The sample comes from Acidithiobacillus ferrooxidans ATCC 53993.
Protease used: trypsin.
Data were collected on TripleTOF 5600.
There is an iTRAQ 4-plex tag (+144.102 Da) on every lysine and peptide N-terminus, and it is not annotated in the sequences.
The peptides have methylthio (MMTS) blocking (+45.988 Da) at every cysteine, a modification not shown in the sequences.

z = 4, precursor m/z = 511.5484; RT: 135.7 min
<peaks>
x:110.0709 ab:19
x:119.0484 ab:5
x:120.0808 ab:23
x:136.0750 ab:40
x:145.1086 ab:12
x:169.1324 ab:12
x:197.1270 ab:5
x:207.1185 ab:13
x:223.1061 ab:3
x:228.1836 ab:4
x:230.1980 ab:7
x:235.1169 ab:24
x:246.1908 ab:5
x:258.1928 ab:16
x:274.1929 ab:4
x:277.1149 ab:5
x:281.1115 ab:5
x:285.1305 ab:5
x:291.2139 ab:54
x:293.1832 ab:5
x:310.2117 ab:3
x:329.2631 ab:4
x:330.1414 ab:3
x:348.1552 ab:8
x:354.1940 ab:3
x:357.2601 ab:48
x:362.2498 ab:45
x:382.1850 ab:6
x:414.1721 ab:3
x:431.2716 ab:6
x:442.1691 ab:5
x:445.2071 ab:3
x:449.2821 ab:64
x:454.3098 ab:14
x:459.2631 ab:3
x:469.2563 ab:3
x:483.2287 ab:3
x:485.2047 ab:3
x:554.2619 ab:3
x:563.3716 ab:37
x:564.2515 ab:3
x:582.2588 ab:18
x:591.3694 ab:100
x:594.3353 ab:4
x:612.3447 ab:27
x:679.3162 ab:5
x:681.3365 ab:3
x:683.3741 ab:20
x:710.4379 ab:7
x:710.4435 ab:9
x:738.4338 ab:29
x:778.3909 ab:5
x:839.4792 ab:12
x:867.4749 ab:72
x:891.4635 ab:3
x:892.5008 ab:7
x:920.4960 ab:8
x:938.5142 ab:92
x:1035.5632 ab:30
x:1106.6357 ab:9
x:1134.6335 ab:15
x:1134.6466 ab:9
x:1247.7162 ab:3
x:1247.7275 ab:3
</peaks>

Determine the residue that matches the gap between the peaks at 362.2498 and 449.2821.
The residue mass of serine (S) is 87.0320, which matches the gap of 87.0323.

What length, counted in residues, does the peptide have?
16 residues in total.

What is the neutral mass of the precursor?
Using (m/z − 1.00728) × 4, the mass is 2042.164 Da.

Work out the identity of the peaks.
y1 +K at 291.21 | y2 +A at 362.25 | y3 +S at 449.28 | y4 +Y at 612.34 | y5 +A at 683.37 | b1 +L at 258.19 | b2 +V at 357.26 | b3 +P at 454.31 | b4 +H at 591.37 | b5 +F at 738.43 | b6 +E at 867.47 | b7 +A at 938.51 | b8 +P at 1035.56 | b9 +V at 1134.65 | b10 +L at 1247.73 | y1-NH3 at 274.19 | y3-H2O at 431.27 | y4-H2O at 594.34 | b7-H2O at 920.50 | a1 at 230.20 | a2 at 329.26 | a4 at 563.37 | a5 at 710.44 | a6 at 839.48 | a9 at 1106.64 | VP-CO internal at 169.13 | VP internal at 197.13 | PH internal at 235.12 | FE internal at 277.11 | HF internal at 285.13 | PVL internal at 310.21 | FEA-H2O internal at 330.14 | FEA internal at 348.16 | PHF internal at 382.19 | HFE internal at 414.17 | FEAP internal at 445.21 | PHFEAP internal at 679.32 | imm(H) at 110.07 | imm(F) at 120.08 | imm(Y) at 136.08 | tag ion at 145.11

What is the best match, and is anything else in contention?
LVPHFEAPVLLAYSAK - 0.99